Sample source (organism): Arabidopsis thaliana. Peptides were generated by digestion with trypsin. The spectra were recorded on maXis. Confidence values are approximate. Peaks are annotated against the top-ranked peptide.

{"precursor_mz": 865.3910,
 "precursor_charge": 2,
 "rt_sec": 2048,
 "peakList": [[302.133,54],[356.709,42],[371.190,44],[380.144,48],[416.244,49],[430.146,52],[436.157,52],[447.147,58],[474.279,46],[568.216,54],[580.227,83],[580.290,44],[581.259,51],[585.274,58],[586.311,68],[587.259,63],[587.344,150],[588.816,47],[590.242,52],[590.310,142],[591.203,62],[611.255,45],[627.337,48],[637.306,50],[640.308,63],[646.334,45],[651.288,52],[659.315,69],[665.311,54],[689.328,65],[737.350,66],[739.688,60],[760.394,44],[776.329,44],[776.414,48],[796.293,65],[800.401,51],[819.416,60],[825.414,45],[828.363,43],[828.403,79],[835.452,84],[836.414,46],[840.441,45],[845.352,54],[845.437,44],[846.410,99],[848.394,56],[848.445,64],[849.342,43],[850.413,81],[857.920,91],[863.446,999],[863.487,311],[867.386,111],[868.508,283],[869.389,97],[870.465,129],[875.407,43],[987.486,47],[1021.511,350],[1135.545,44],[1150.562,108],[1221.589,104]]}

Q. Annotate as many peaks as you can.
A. 302.13 int TEA | 380.14 b3+ | 580.23 b5+ | 590.31 y5+ | 776.41 y7+ | 796.29 b7+ | 845.44 y8-H2O+ | 846.41 y8-NH3+ | 863.45 y8+ | 1021.51 y10+ | 1150.56 y11+ | 1221.59 y12+

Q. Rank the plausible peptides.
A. DYTEAESASSVSQIDK [0.99]